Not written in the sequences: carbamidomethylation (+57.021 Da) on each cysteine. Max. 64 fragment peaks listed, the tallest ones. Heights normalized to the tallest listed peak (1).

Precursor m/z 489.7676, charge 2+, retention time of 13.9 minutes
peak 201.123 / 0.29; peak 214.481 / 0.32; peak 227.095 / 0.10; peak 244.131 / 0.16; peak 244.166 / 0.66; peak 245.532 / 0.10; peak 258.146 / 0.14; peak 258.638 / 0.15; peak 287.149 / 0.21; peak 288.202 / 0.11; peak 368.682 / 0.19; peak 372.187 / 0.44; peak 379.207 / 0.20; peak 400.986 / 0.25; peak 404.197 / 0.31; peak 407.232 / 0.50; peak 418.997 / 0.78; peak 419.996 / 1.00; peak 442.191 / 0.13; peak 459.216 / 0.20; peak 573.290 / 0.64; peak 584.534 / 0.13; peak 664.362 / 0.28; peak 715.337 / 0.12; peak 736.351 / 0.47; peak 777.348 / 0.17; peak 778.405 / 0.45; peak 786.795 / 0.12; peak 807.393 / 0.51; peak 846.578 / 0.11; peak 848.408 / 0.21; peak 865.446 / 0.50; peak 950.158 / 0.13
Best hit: LSNGK(lac)YPK, probability 90%
Modifications: lactylation on K5
Formula: C44H71N11O14
Calculated monoisotopic mass: 977.5182 Da
Error: +2.5 ppm
From protein: BCL-6 corepressor (BCOR, Q6W2J9)
Measured neutral mass: 977.521 Da
Peak assignments:
peak 201.123 / 0.29 "b2"; peak 214.481 / 0.32 "none"; peak 227.095 / 0.10 "none"; peak 244.131 / 0.16 "none"; peak 244.166 / 0.66 "y2"; peak 245.532 / 0.10 "none"; peak 258.146 / 0.14 "none"; peak 258.638 / 0.15 "none"; peak 287.149 / 0.21 "none"; peak 288.202 / 0.11 "none"; peak 368.682 / 0.19 "none"; peak 372.187 / 0.44 "b4"; peak 379.207 / 0.20 "none"; peak 400.986 / 0.25 "none"; peak 404.197 / 0.31 "none"; peak 407.232 / 0.50 "y3"; peak 418.997 / 0.78 "none"; peak 419.996 / 1.00 "none"; peak 442.191 / 0.13 "none"; peak 459.216 / 0.20 "SNGK(lac) internal"; peak 573.290 / 0.64 "none"; peak 584.534 / 0.13 "none"; peak 664.362 / 0.28 "y5"; peak 715.337 / 0.12 "none"; peak 736.351 / 0.47 "none"; peak 777.348 / 0.17 "none"; peak 778.405 / 0.45 "y6"; peak 786.795 / 0.12 "none"; peak 807.393 / 0.51 "none"; peak 846.578 / 0.11 "none"; peak 848.408 / 0.21 "y7-NH3"; peak 865.446 / 0.50 "y7"; peak 950.158 / 0.13 "none"

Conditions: The sample originates from Homo sapiens. The sample: strain: HepG2; material: cells; health: hepatoblastoma; genotype: SIRT1 knockout; extract: lysine lactylation peptide enrichment (pan anti-Kla). The protease here was trypsin. The fragmentation method was HCD, and the measurements were made on Q Exactive HF.